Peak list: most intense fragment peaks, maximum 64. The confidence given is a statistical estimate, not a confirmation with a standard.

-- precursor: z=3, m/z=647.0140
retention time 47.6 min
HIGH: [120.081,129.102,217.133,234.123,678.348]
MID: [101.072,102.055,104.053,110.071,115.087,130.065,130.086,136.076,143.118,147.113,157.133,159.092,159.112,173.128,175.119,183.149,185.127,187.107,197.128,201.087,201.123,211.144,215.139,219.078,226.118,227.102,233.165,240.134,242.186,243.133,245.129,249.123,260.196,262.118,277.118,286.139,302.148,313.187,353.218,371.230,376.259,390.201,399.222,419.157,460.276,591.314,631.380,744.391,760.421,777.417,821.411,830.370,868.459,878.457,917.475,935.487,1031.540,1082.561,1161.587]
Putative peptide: LKELFEPFGTVSMAEIK
Confidence in the match: 99%
Mods: none
Molecular formula: C90H143N19O26S
Theoretical neutral mass: 1938.0172 Da
Protein: RRM domain-containing protein (PCOR1329_LOCUS2930, A0ABN9PKU2)
Position in protein: 174-190
Peaks accounted for: y1 147.113, y2 260.196, y4 460.276, y5 591.314, y6 678.348, y7 777.417, y8 878.457, y9 935.487, y10 1082.561, b2 242.186, b3 371.230, b5 631.380, b6 760.421, y1-H2O 129.102, y1-NH3 130.086, y9-H2O 917.475, y11-H2O 1161.587, b3-H2O 353.218, int(VS-CO) 159.112, int(TV-CO) 173.128, int(VS) 187.107, int(AE) 201.087, int(TV) 201.123, int(EL-CO) 215.139, int(PF-CO) 217.133, int(SM) 219.078, int(EP) 227.102, int(EL) 243.133, int(PF) 245.129, int(FE-CO) 249.123, int(FE) 277.118, int(PFG) 302.148, int(ELF) 390.201, int(SMAE) 419.157, imm(E) 102.055, imm(M) 104.053, imm(F) 120.081

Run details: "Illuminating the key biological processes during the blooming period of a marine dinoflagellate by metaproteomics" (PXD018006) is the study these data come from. organism=Prorocentrum donghaiense. Conditions of this sample: material: cells (field phytoplankton); setting: coastal sea, dinoflagellate bloom area; extract: tryptic peptides, high-pH reversed-phase fraction. The digesting enzyme was trypsin. Fragmentation by HCD; spectra measured on Q Exactive HF.